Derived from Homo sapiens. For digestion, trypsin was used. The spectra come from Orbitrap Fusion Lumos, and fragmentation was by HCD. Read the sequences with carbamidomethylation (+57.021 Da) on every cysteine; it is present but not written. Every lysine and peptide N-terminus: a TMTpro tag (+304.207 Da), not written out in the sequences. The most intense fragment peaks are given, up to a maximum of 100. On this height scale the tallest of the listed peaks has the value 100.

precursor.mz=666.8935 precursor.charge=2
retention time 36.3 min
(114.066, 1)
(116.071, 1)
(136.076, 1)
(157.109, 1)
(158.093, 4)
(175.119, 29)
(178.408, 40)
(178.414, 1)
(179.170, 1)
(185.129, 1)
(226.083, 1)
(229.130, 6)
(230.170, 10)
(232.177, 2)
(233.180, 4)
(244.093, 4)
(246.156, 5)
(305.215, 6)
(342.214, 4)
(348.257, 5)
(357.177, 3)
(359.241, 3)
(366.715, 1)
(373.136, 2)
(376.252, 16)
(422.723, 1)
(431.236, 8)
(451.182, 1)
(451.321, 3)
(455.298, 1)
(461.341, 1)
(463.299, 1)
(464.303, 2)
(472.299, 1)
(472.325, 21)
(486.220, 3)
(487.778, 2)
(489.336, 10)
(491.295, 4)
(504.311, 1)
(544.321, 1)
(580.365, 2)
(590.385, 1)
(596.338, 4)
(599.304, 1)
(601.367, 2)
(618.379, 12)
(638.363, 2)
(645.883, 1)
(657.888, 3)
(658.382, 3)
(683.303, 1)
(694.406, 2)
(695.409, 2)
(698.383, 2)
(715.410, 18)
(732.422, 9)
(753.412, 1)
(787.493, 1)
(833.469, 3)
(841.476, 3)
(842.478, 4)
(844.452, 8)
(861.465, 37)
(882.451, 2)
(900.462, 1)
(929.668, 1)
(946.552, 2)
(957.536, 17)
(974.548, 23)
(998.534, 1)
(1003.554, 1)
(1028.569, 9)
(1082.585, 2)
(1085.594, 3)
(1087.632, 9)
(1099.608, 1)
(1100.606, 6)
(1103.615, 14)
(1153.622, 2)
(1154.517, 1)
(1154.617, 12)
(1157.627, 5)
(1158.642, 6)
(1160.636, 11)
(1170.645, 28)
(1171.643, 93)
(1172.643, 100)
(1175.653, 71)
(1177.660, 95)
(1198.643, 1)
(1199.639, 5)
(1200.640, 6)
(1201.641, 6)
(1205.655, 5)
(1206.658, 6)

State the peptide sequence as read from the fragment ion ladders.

The precursor sits at m/z 666.8935 with charge 2+, so the neutral mass is 1331.772 Da.

The y series goes from the C-terminus, and its starting value is water plus a proton (19.018):
y1 175.119: +156.101 = R
y2 246.156: +71.037 = A
y3 359.241: +113.085 = L/I
y4 472.325: +113.084 = L/I
y5 601.367: +129.042 = E
y6 715.410: +114.043 = N
y7 844.452: +129.042 = E
y8 957.536: +113.084 = L/I
Last y ion to MH+: 375.24 = A with the terminal +304.21

We read the b series from the N-terminus, starting from a proton (1.007):
b1 376.252: +375.245 = A with the terminal +304.21
b2 489.336: +113.084 = L/I
b3 618.379: +129.043 = E
b4 732.422: +114.043 = N
b5 861.465: +129.043 = E
b6 974.548: +113.083 = L/I
b7 1087.632: +113.084 = L/I
End of the b ladder to MH+ - H2O: 227.14 = possibly A + R, or L/I + N, or Q + V (order not shown)

Assigned peptide AIENELLAR, theoretical mass 1331.773 Da. The steps do not tell L from I, so the letters chosen there are not shown by the ladders.

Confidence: 99%
Fragment matches:
* 157.109 = y(1)-H2O
* 158.093 = y(1)-NH3
* 175.119 = y(1)
* 229.130 = y(2)-NH3
* 246.156 = y(2)
* 305.215 = whole tag
* 342.214 = y(3)-NH3
* 348.257 = a(1)
* 357.177 = internal IEN
* 359.241 = y(3)
* 373.136 = internal ENE
* 376.252 = b(1)
* 455.298 = y(4)-NH3
* 461.341 = a(2)
* 472.325 = y(4)
* 486.220 = internal IENE
* 489.336 = b(2)
* 590.385 = a(3)
* 601.367 = y(5)
* 618.379 = b(3)
* 657.888 = prec-H2O^2
* 658.382 = prec-NH3^2
* 698.383 = y(6)-NH3
* 715.410 = y(6)
* 732.422 = b(4)
* 833.469 = a(5)
* 844.452 = y(7)
* 861.465 = b(5)
* 946.552 = a(6)
* 957.536 = y(8)
* 974.548 = b(6)
* 1087.632 = b(7)